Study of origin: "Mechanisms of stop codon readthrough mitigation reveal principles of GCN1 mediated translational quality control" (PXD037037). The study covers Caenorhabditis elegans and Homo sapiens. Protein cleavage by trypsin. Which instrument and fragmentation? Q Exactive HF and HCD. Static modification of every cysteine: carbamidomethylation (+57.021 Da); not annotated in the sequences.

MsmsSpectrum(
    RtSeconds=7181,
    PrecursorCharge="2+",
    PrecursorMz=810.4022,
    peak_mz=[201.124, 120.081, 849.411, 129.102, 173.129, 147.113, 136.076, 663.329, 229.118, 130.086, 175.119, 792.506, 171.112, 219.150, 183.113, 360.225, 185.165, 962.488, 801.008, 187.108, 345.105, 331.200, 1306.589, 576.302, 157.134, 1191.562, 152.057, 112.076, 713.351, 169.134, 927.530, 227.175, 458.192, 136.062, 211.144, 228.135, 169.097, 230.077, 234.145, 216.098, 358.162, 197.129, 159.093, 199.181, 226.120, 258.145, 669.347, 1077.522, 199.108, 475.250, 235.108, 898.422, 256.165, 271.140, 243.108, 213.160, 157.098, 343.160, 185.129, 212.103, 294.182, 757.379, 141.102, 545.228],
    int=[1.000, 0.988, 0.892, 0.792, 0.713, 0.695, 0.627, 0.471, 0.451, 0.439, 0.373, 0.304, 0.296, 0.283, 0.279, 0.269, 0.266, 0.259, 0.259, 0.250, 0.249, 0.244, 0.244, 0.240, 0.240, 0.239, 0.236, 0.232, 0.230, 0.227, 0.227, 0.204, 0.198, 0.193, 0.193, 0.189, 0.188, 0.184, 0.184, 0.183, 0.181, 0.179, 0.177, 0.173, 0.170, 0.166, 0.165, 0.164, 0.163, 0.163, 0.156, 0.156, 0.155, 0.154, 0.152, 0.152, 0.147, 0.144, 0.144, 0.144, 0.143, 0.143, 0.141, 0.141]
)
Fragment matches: 147.113 -> y1, 360.225 -> y3, 475.250 -> y4, 576.302 -> y5, 663.329 -> y6, 849.411 -> y7, 962.488 -> y8, 1077.522 -> y9, 1191.562 -> y10, 1306.589 -> y11, 201.124 -> b2, 129.102 -> y1-H2O, 130.086 -> y1-NH3, 183.113 -> b2-H2O, 173.129 -> a2, 343.160 -> internal-IDN, 345.105 -> internal-DND, 159.093 -> W immonium
Rank 1: LSIDNDIWSTN[Deamidated]NVK - 95%
Elemental formula: C70H110N18O26
Precursor error: +3.7 ppm
Intensity explained: 41%
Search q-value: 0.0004
Protein: MICOS complex subunit MIC13 (CELE_W04C9.2, Q9TZE0)
Taxon: Caenorhabditis elegans